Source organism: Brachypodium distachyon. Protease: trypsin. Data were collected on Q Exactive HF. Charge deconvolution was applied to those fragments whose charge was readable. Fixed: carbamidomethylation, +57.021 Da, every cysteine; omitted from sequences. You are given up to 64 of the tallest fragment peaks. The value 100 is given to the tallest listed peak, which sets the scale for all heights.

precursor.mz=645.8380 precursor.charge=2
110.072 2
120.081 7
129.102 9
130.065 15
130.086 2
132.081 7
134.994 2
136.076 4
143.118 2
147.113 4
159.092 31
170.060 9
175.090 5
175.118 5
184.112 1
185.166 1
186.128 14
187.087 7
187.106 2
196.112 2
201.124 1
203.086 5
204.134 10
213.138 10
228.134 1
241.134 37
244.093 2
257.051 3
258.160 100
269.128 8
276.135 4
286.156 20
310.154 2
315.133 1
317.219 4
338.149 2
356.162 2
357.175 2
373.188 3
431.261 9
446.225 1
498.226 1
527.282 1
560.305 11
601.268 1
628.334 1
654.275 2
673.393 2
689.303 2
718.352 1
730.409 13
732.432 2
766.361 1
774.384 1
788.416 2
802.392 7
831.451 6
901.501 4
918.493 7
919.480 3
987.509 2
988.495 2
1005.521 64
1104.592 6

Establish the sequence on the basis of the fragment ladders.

Precursor: m/z 645.8380; charge: 2+; neutral mass: 1289.661 Da.

y ladder (C-terminus first), start = water + proton (19.018):
y1 147.113: +128.095 = K
y2 204.134: +57.021 = G
y3 317.219: +113.085 = L/I
y4 431.261: +114.042 = N
y5 560.305: +129.044 = E
y6 673.393: +113.088 = L/I
y7 730.409: +57.016 = G
y8 831.451: +101.042 = T
y9 918.493: +87.042 = S
y10 1005.521: +87.028 = S
y11 1104.592: +99.071 = V
How far from the last y ion to MH+? 186.08 = W

b ions read from the N-terminal end; the starting point is a proton (1.007):
b2 286.156: +285.149 = maybe E + R, or V + W; order not shown
b3 373.188: +87.032 = S

The match is the peptide WVSSTGIENIGK. Its calculated mass is 1289.662 Da. These steps cannot tell L from I.

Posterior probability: 99%
Peaks accounted for:
y(1)-H2O	129.10
y(1)-NH3	130.09
y(1)	147.11
immonium W	159.09
y(2)-NH3	187.11
y(2)	204.13
NI internal	228.13
EN internal	244.09
a(2)	258.16
b(2)	286.16
y(3)	317.22
IEN internal	357.18
b(3)	373.19
y(4)	431.26
y(5)	560.31
y(6)	673.39
y(7)	730.41
y(8)	831.45
y(9)	918.49
y(10)-H2O	987.51
y(10)-NH3	988.50
y(10)	1005.52
y(11)	1104.59